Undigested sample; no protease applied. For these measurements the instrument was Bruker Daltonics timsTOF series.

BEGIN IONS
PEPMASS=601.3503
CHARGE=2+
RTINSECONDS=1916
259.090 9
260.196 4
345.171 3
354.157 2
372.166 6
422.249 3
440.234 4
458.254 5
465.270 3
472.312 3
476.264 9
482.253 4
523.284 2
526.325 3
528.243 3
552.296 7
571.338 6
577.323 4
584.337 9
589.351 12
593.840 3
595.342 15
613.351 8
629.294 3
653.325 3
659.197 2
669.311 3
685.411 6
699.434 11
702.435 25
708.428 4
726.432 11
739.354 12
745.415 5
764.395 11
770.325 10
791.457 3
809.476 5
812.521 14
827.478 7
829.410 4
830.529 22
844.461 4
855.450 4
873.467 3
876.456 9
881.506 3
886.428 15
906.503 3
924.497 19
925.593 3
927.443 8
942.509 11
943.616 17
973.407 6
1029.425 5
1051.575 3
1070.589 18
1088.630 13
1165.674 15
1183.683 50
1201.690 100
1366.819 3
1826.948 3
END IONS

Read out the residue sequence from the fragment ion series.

Precursor at m/z 601.3503 and 2+, hence neutral mass 1200.686 Da.

Reading the y ions from the C-terminus, with water plus a proton (19.018) as the start:
y2 260.196: +241.178 = a mass that would fit K + L/I
y4 476.264: +216.068 = a mass that would fit D + T, or E + S
y5 589.351: +113.087 = L/I
y6 702.435: +113.084 = L/I
y7 830.529: +128.094 = K
y8 943.616: +113.087 = L/I
MH+ minus the last y ion: 258.08 = maybe E + E

From a start of one proton (1.007), the b ions read from the N-terminal end:
b2 259.090: +258.083 = maybe E + E
b3 372.166: +113.076 = L/I
b5 613.351: +241.185 = a mass that would fit K + L/I
b6 726.432: +113.081 = L/I
b7 827.478: +101.046 = T
b8 942.509: +115.031 = D
b9 1070.589: +128.080 = K
Delta mass, final b ion to full peptide (MH+ minus water): 113.09 = L/I

Together the steps give (258.083 Da)LKLLTDKL, with each open stretch written as its mass. I and L are not distinguished.

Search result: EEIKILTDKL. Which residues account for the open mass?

The gap of 258.083 is EE, calculated 258.085.
Whole peptide: calculated 1200.697 Da, measured 1200.686.

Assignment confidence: 0.99
Peaks accounted for: 259.090 [b(2)] | 260.196 [y(2)] | 345.171 [int TDK] | 354.157 [b(3)-H2O] | 372.166 [b(3)] | 458.254 [y(4)-H2O] | 472.312 [y(8)(2+)] | 476.264 [y(4)] | 482.253 [b(4)-H2O] | 571.338 [y(5)-H2O] | 589.351 [y(5)] | 595.342 [b(5)-H2O] | 613.351 [b(5)] | 685.411 [y(6)-NH3] | 702.435 [y(6)] | 708.428 [b(6)-H2O] | 726.432 [b(6)] | 809.476 [b(7)-H2O] | 812.521 [y(7)-H2O] | 827.478 [b(7)] | 830.529 [y(7)] | 924.497 [b(8)-H2O] | 925.593 [y(8)-H2O] | 942.509 [b(8)] | 943.616 [y(8)] | 1070.589 [b(9)] | 1201.690 [parent]